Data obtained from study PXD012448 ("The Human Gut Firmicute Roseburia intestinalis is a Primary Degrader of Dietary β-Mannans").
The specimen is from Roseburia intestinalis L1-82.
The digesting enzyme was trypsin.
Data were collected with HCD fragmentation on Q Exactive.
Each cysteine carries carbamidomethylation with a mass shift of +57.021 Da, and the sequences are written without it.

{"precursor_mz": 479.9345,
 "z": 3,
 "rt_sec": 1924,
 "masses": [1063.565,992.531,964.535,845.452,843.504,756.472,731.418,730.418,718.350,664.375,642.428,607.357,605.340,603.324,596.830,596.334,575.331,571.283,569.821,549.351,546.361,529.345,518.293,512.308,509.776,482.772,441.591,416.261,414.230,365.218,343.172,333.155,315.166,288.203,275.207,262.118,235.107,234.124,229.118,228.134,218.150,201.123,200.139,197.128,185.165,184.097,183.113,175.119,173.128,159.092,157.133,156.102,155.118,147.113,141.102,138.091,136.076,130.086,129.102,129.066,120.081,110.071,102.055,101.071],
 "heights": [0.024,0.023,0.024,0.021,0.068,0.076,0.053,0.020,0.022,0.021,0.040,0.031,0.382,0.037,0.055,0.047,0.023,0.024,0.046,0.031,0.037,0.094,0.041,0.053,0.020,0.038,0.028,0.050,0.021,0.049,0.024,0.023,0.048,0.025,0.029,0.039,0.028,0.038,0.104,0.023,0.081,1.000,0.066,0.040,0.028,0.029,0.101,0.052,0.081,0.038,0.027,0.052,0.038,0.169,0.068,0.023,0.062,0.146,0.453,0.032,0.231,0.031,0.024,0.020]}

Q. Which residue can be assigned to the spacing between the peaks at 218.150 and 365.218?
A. Gap of 147.068 observed, consistent with residue mass 147.068 for phenylalanine (F).

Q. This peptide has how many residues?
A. It contains 12 residues.

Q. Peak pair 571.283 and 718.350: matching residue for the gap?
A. With a residue mass of 147.068, phenylalanine (F) matches the gap of 147.067.

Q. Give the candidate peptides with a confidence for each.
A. DLADRFIKNFAK
Confidence: near certain, 99%

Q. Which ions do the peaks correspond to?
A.
ion	m/z
F immonium	120.081
y1-H2O	129.102
y1-NH3	130.086
y1	147.113
y3++	183.113
y2-H2O	200.139
a2	201.123
y2	218.150
b2	229.118
internal-NF-CO	234.124
internal-NF	262.118
internal-NFA	333.155
internal-ADR	343.172
y3	365.218
y11+++	441.591
y8++	512.308
y9++	569.821
b5	571.283
y10-H2O++	596.334
y10-NH3++	596.830
y10++	605.340
y5	607.357
b6	718.350